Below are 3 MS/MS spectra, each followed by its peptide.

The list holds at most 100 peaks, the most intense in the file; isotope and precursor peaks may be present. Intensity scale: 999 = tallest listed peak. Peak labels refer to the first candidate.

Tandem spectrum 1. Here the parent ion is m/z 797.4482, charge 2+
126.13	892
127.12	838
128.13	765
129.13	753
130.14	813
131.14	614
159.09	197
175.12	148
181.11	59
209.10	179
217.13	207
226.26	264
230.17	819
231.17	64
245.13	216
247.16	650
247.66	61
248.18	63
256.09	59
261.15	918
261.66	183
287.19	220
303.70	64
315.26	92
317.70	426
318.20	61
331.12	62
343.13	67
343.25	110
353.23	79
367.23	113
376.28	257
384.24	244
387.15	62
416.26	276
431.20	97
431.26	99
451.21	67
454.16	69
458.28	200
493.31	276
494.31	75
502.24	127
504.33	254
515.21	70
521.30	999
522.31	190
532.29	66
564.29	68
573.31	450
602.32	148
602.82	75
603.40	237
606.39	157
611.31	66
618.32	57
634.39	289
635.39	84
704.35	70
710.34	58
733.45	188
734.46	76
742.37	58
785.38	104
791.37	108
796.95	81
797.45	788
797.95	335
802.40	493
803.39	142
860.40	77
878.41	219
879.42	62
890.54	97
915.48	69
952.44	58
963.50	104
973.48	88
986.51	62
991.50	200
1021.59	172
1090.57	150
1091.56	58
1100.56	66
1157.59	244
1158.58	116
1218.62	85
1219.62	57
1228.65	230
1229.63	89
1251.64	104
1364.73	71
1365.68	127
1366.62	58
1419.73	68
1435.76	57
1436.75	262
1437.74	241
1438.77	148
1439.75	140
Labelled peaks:
126.13 reporter ion
127.12 reporter ion
128.13 reporter ion
129.13 reporter ion
130.14 reporter ion
131.14 reporter ion
230.17 whole tag
231.17 whole tag M+1
315.26 a1
343.25 b1
376.28 y1
458.28 b2
504.33 y2
573.31 b3
603.40 y3
704.35 b4
791.37 b5
797.45 precursor 2+
797.95 precursor 2+ M+1
860.40 b6-H2O
878.41 b6
879.42 b6 M+1
963.50 a7
973.48 b7-H2O
991.50 b7
1021.59 y7
1090.57 b8
1218.62 b9
1219.62 b9 M+1
1251.64 y9
Leading candidate: [TMT6plex]-LDDMSSIVQK[TMT6plex]
Est. probability: 99%
Chemical formula: C63[13C]8H122N14[15N]2O22S
Bond coverage: 9 of 9
Protein: Nuclear RNA export factor 1 (NXF1, Q9UBU9)
Residues the ladder does not order: none

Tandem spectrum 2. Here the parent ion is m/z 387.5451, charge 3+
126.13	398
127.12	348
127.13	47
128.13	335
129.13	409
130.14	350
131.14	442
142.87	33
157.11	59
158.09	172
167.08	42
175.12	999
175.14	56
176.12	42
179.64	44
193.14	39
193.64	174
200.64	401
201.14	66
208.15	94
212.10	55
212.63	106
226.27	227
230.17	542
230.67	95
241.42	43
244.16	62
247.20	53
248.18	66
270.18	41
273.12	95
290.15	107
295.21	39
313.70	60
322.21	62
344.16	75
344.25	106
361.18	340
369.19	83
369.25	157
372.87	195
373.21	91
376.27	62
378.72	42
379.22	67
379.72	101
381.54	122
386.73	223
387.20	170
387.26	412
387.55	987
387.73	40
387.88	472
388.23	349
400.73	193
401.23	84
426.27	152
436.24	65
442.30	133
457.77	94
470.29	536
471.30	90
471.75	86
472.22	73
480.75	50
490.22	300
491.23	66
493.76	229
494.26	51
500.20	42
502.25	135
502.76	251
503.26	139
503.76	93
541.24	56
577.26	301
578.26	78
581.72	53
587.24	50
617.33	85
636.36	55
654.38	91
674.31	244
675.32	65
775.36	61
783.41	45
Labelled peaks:
126.13 reporter ion
127.12 reporter ion
127.13 reporter ion
128.13 reporter ion
129.13 reporter ion
130.14 reporter ion
131.14 reporter ion
157.11 y1-H2O
158.09 y1-NH3
175.12 y1
176.12 y1 M+1
193.64 b1 2+
244.16 b2 2+
273.12 y2-NH3
290.15 y2
344.16 y3-NH3
361.18 y3
381.54 precursor-H2O 3+
387.55 precursor 3+
387.88 precursor 3+ M+1
400.73 b5 2+
401.23 b5 2+ M+1
436.24 b6 2+
470.29 b2-NH3
471.30 b2-NH3 M+1
472.22 y4-H2O
490.22 y4
491.23 y4 M+1
493.76 b7 2+
494.26 b7 2+ M+1
500.20 int. PSEAD
577.26 y5
578.26 y5 M+1
654.38 b4-NH3
674.31 y6
675.32 y6 M+1
775.36 y7
783.41 b5-NH3
Leading candidate: [TMT6plex]-RTPSEADR
Est. probability: 99%
Chemical formula: C44[13C]4H82N15[15N]O17
Bond coverage: 7 of 7
Protein: Protein numb homolog (NUMB, P49757)
Residues the ladder does not order: none

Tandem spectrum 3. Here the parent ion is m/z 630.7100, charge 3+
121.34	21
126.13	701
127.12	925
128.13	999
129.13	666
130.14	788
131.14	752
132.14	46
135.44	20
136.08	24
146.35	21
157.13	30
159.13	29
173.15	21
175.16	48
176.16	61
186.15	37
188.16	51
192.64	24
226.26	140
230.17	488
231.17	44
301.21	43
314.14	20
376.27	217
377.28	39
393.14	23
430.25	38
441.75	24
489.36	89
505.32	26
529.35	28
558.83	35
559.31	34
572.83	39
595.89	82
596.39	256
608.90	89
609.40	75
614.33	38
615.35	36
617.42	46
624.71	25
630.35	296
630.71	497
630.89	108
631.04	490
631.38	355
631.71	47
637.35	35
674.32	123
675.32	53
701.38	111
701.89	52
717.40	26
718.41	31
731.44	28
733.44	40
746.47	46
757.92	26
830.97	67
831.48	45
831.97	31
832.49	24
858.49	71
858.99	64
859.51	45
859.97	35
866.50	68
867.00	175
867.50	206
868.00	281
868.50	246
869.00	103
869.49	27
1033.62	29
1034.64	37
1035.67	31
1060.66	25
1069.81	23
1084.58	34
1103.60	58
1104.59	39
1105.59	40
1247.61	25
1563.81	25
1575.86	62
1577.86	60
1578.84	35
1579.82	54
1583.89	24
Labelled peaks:
126.13 reporter ion
127.12 reporter ion
128.13 reporter ion
129.13 reporter ion
130.14 reporter ion
131.14 reporter ion
132.14 reporter ion M+1
230.17 whole tag
231.17 whole tag M+1
301.21 b1
376.27 y1
377.28 y1 M+1
430.25 b2
489.36 y2
572.83 b6 2+
608.90 y6 2+
609.40 y6 2+ M+1
617.42 y3
624.71 precursor-H2O 3+
630.71 precursor 3+
631.04 precursor 3+ M+1
631.38 precursor 3+ M+2
631.71 precursor 3+ M+3
637.35 b7 2+
674.32 b4
675.32 b4 M+1
701.38 b8 2+
746.47 y4
757.92 b9 2+
Leading candidate: [TMT6plex]-AEEDK[TMT6plex]LEQIK[TMT6plex]
Est. probability: 99%
Chemical formula: C75[13C]12H147N16[15N]3O26
Bond coverage: 7 of 9
Protein: Prolyl 4-hydroxylase subunit alpha-1 (P4HA1, P13674)
Residues the ladder does not order: E3-D4, K5-L6

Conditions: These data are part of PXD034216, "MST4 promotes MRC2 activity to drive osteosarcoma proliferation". The sample analysed here came from Homo sapiens. Sample details: strain: SaOS-2; material: osteosarcoma cells; tmt mix: MST4 overexpression and empty vector control, three replicates each. Digested with trypsin. Spectra were recorded on Orbitrap Fusion using HCD fragmentation.